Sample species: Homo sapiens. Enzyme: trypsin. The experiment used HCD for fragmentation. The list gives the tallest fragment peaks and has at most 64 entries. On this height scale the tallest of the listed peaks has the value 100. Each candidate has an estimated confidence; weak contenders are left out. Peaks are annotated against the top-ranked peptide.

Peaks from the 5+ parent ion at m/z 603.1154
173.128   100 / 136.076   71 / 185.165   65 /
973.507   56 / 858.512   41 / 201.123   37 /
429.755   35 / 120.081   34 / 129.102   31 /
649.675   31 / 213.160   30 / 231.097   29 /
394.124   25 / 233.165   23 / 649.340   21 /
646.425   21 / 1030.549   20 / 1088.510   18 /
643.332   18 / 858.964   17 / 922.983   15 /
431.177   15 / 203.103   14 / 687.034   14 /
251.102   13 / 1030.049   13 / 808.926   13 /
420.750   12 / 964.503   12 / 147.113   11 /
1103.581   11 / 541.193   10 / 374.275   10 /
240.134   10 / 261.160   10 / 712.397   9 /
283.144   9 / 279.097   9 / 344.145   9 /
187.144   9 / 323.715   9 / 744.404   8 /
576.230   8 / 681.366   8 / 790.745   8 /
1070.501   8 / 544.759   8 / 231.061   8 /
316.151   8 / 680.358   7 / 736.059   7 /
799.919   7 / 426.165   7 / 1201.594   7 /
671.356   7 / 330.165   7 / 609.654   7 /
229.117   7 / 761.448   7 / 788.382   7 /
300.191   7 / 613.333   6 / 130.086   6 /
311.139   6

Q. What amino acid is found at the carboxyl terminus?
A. Lysine (K).

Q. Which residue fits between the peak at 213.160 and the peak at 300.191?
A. The gap comes to 87.031. The residue that fits is serine (S), residue mass 87.032.

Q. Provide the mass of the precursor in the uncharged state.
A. 3010.541 Da. Working: subtract the proton mass 1.00728 from the m/z, then multiply by 5.

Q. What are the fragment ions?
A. 120.08 (imm. F), 129.10 (y1-H2O), 130.09 (y1-NH3), 136.08 (imm. Y), 147.11 (y1), 173.13 (int LS-CO), 185.17 (a2), 201.12 (int LS), 203.10 (int TE-CO), 213.16 (b2), 229.12 (int LD), 231.06 (int DD), 231.10 (int TE), 233.17 (int FI-CO), 251.10 (int DY-CO), 261.16 (int FI), 279.10 (int DY), 283.14 (int YF-CO), 300.19 (b3), 311.14 (int YF), 316.15 (int SLD), 323.72 (y6++), 330.17 (int TEV), 344.15 (int LDD), 374.28 (y3), 394.12 (int DDY), 420.75 (y8-H2O++), 426.17 (int DYF), 429.76 (y8++), 431.18 (int SLDD), 541.19 (int DDYF), 613.33 (int PDSGKK), 643.33 (b6), 646.43 (y6), 649.34 (y17+++), 649.68 (y17+++ M+1), 671.36 (y12-H2O++), 680.36 (y12++), 687.03 (y18+++), 736.06 (y19+++), 744.40 (y13++), 761.45 (y7), 788.38 (b7-H2O), 799.92 (y14-H2O++), 808.93 (y14++), 922.98 (y16++), 964.50 (y17-H2O++), 973.51 (y17++), 1030.05 (y18++), 1030.55 (y18++ M+1), 1103.58 (y19++)

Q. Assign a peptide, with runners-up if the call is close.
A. VLSLDDYFITEVEKEEKDPDSGKKVK
Assignment confidence: 0.99

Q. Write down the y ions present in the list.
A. y1, y3, y6, y7, y8, y12, y13, y14, y16, y17, y18 and y19.

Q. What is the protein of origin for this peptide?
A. YLP motif-containing protein 1 (YLPM1, P49750), residues 1868 to 1893.

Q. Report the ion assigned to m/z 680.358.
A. The ion at m/z 680.358 is y12++, corresponding to the last 12 residues (EEKDPDSGKKVK), charge 2+.

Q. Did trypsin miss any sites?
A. It contains 4, located after K14, K17, K23 and K24.